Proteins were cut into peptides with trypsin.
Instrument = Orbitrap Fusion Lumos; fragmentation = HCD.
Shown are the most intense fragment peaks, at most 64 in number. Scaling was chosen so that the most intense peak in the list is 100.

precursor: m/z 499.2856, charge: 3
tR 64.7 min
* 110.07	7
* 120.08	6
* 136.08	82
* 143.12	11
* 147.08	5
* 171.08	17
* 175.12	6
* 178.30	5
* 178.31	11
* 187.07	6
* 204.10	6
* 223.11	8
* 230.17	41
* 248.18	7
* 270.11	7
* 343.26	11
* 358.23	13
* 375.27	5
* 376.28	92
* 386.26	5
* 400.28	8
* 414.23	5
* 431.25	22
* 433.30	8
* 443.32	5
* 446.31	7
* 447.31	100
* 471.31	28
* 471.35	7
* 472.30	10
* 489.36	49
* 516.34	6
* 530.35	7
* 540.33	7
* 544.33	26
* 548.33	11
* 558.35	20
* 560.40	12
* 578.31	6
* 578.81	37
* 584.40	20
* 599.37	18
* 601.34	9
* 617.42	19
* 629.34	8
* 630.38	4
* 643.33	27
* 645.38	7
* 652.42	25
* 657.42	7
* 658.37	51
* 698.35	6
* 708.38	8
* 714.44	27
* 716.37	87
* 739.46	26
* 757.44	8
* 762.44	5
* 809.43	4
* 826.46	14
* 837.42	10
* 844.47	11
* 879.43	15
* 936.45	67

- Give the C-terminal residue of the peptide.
  K, that is, lysine.

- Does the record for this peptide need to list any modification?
  Yes, specifically a TMT 6/10/11-plex tag on the N-terminus and a TMT 6/10/11-plex tag on K9.

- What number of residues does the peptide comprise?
  Residue count: 9.

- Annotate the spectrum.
  376.28 is y1 | 447.31 is y2 | 560.40 is y3 | 617.42 is y4 | 343.26 is b1 | 472.30 is b2 | 601.34 is b3 | 716.37 is b4 | 879.43 is b5 | 936.45 is b6 | 698.35 is b4-H2O | 136.08 is imm(Y) | 230.17 is tag ion

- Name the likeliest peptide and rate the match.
  (tmt)-LEEDYGLAK(tmt)
Reliability: secure, 99%
Alternative assignments: none found

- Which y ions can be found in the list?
  y1, y2, y3 and y4.

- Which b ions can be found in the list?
  b1, b2, b3, b4, b5 and b6.

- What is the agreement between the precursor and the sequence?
  Calculated m/z 499.2851 implies an error of +0.9 ppm.

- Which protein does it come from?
  Uncharacterized protein (At5g28740, A0A178ULT4), residues 633 to 641 (other genes whose proteins hold it: 3).